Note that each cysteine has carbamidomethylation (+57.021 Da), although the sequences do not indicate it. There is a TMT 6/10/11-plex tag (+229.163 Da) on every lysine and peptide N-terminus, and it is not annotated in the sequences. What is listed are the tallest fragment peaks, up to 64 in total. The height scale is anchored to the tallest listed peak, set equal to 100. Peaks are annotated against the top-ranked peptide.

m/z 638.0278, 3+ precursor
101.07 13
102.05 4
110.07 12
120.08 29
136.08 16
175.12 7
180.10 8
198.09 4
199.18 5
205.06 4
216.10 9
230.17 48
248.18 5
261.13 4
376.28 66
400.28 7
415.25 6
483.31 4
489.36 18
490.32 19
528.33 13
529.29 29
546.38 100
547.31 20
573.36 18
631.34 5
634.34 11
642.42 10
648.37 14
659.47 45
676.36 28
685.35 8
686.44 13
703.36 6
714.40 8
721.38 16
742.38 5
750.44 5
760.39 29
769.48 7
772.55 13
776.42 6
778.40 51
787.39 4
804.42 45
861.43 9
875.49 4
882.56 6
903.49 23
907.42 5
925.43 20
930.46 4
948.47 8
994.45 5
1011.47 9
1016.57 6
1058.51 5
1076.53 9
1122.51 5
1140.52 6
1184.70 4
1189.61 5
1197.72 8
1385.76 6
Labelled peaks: y1+ at 376.28, y2+ at 489.36, y3+ at 546.38, y4+ at 659.47, y5+ at 772.55, b2+ at 400.28, b3+ at 547.31, b4+ at 634.34, b5+ at 721.38, b6+ at 778.40, b7+ at 925.43, b9+ at 1140.52, b3-CH4SO+ at 483.31, b5-H2O+ at 703.36, b6-CH4SO+ at 714.40, b6-H2O+ at 760.39, b7-CH4SO+ at 861.43, b7-H2O+ at 907.42, b8-CH4SO+ at 948.47, b8-H2O+ at 994.45, b9-CH4SO+ at 1076.53, b9-H2O+ at 1122.51, b10-CH4SO+ at 1189.61, SQ-H2O internal at 198.09, GM[Oxidation] internal at 205.06, SQ internal at 216.10, LM[Oxidation] internal at 261.13, immonium Q at 101.07, cleaved tag at 230.17
Candidate peptides:
- GLM[Oxidation]SSGM[Oxidation]SQLIGLK - confident
Explained intensity: 58%
Bonds covered: 11 of 13
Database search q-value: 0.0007
Taxon: Homo sapiens
Observed mass: 1911.062 Da

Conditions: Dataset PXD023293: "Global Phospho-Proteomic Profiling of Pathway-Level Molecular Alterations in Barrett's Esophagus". The sample originates from Homo sapiens. Recorded for this sample: material: esophageal biopsy; multiplexed: Barrett's esophagus, paired adjacent normal and non-Barrett's control biopsies. Cleavage enzyme: trypsin. Acquisition was done on Q Exactive HF-X. Charge deconvolution was applied to those fragments whose charge was readable.